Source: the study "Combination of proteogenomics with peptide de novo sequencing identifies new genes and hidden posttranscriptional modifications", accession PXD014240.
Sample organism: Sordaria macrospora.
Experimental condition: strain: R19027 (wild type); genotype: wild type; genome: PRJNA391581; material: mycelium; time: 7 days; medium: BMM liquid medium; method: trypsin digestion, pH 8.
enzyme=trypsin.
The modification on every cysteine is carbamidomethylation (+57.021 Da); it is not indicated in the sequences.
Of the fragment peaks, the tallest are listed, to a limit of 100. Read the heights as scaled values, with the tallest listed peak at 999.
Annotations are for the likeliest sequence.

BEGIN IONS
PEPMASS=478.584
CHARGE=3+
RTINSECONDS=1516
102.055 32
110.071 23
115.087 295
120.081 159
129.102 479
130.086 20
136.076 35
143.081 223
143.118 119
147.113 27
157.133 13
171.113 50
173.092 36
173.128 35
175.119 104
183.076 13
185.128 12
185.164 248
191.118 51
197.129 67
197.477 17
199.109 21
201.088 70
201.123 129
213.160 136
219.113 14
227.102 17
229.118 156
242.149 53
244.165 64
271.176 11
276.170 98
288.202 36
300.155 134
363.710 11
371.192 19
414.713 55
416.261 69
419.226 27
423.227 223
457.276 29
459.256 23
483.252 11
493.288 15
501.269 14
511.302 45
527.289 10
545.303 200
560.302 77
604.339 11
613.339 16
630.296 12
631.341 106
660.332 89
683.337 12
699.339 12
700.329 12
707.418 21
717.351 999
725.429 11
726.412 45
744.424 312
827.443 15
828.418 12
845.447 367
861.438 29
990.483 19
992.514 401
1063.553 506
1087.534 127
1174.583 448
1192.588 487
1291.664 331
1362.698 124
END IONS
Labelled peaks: 175.119 (y1) | 288.202 (y2) | 416.261 (y3) | 545.303 (y4) | 660.332 (y5) | 717.351 (y6) | 845.447 (y7) | 423.227 (y7++) | 992.514 (y8) | 1063.553 (y9) | 1192.588 (y10) | 1291.664 (y11) | 1362.698 (y12) | 143.081 (b2) | 242.149 (b3) | 371.192 (b4) | 271.176 (y2-NH3) | 527.289 (y4-H2O) | 699.339 (y6-H2O) | 700.329 (y6-NH3) | 827.443 (y7-H2O) | 828.418 (y7-NH3) | 414.713 (y7-NH3++) | 1174.583 (y10-H2O) | 115.087 (a2) | 143.118 (internal AV-CO) | 171.113 (internal AV) | 173.092 (internal EA-CO) | 183.076 (internal EA-H2O) | 191.118 (internal AF-CO) | 201.088 (internal EA) | 201.123 (internal VE-CO) | 219.113 (internal AF) | 229.118 (internal VE) | 276.170 (internal FK) | 300.155 (internal AVE) | 102.055 (imm(E)) | 120.081 (imm(F))
Plausible peptides:
* AAVEAFKGDEQLR | confident
Chemical formula: C62H100N18O21; Calculated mass: 1432.7310 Da; Intensity explained: 74%; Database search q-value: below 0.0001; Organism: Sordaria macrospora; Order taken from the database: none
Likely also present: LVLATGGTPK, charge 2, m/z 478.79; its peaks: 147.113 (y1) | 213.160 (b2) | 244.165 (y2) | 459.256 (y5) | 560.302 (y6) | 631.341 (y7) | 744.424 (y8)